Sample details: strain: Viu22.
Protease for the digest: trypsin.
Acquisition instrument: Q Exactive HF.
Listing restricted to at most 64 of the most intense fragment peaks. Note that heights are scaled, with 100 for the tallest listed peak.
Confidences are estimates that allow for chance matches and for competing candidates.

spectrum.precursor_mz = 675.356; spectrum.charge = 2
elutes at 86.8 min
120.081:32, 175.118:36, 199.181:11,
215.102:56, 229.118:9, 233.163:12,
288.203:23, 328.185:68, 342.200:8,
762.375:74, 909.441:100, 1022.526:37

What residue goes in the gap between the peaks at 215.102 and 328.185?
It works out to 113.083, which fits leucine or isoleucine (L/I) (residue mass 113.084).

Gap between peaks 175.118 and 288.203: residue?
Difference 113.085, in line with leucine or isoleucine (L/I) (residue mass 113.084).

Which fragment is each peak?
- imm. F, 120.081
- y1, 175.118
- b2, 215.102
- int DL, 229.118
- y2, 288.203
- b3, 328.185
- int DLL, 342.200
- y7, 762.375
- y8, 909.441
- y9, 1022.526

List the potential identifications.
1. VDLLFGSNSELR (confidence 0.99)